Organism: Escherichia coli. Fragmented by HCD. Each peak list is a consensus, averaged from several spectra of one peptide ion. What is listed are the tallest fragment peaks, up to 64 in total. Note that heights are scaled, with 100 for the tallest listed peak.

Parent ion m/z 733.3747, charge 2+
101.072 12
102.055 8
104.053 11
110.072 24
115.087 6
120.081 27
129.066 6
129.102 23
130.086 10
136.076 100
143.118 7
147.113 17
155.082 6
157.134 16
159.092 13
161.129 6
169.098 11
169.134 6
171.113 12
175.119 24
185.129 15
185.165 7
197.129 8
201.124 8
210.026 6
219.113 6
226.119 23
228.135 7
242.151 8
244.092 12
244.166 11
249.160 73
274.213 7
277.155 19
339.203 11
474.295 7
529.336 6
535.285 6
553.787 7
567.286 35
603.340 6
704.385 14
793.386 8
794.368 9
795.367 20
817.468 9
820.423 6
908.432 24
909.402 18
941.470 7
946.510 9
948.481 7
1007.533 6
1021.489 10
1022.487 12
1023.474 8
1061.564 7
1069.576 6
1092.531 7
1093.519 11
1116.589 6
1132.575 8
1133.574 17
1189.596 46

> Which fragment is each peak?
immonium E = 102.055, y1-H2O = 129.102, y1-NH3 = 130.086, immonium Y = 136.076, y1 = 147.113, internal LGG = 228.135, internal GGE = 244.092, a2 = 249.160, y2 = 274.213, b2 = 277.155, y4 = 474.295, y5 = 603.340, y6 = 704.385, y7 = 817.468, y8 = 946.510, y10 = 1132.575, y11 = 1189.596

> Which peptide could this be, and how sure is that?
YLGGEELTEAEI(+14.02)K
Confidence in the match: firm, 99%

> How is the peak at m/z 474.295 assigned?
The peak at m/z 474.295 belongs to y4, i.e. the last 4 residues (AEIK), charge 1+.

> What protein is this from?
Elongation factor G (fusA, P0A6M8), residues 237 to 249.

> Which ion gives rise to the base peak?
The peak at m/z 136.076 is immonium Y: the immonium ion of tyrosine.